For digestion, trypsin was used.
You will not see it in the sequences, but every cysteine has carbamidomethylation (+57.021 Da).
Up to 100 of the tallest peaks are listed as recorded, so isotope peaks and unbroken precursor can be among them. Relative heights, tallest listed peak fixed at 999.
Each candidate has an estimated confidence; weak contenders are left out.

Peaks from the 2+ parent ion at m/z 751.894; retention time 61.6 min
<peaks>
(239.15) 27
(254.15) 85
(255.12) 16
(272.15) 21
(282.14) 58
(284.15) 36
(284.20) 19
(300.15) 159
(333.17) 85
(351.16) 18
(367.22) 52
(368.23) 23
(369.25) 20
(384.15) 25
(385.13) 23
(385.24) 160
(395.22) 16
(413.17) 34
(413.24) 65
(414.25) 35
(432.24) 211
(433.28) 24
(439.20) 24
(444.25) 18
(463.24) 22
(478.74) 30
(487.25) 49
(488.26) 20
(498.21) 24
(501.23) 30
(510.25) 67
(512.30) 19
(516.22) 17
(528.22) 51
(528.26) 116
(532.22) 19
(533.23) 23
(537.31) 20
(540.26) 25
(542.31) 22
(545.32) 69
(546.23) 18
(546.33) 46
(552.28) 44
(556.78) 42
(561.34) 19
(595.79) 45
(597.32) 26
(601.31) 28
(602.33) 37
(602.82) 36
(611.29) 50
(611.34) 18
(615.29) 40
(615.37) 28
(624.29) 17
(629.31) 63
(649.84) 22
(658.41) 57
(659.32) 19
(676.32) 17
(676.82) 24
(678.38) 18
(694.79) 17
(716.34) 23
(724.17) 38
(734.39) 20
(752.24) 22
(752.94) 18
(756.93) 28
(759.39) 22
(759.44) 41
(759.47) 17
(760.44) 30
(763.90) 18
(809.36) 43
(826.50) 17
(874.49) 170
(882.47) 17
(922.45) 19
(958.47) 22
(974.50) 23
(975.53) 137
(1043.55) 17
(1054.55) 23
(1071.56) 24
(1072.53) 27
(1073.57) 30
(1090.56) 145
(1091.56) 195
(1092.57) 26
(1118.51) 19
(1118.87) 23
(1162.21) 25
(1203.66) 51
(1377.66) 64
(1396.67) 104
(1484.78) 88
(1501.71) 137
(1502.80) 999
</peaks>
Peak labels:
| m/z | ion |
|---|---|
| 272.15 | a3 |
| 282.14 | b3-H2O |
| 284.20 | GLI internal |
| 300.15 | b3 |
| 333.17 | y3 |
| 395.22 | b4-H2O |
| 413.24 | b4 |
| 414.25 | b4 M+1 |
| 432.24 | y4 |
| 510.25 | b5-H2O |
| 528.26 | b5 |
| 545.32 | y5 |
| 601.31 | a6 |
| 602.33 | y11(2+) |
| 602.82 | y11(2+) M+1 |
| 611.29 | b6-H2O |
| 629.31 | b6 |
| 658.41 | y6 |
| 678.38 | y13-H2O(2+) |
| 759.47 | y7 |
| 874.49 | y8 |
| 958.47 | b9 |
| 975.53 | y9 |
| 1043.55 | a10 |
| 1071.56 | b10 |
| 1072.53 | y10-H2O |
| 1090.56 | y10 |
| 1091.56 | y10 M+1 |
| 1092.57 | y10 M+2 |
| 1203.66 | y11 |
Best match: EGLIDTDTLIVDAK (99%)
Formula: C65H111N15O25; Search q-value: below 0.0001; Residues whose order the peaks leave open: E1-L3, D12-K14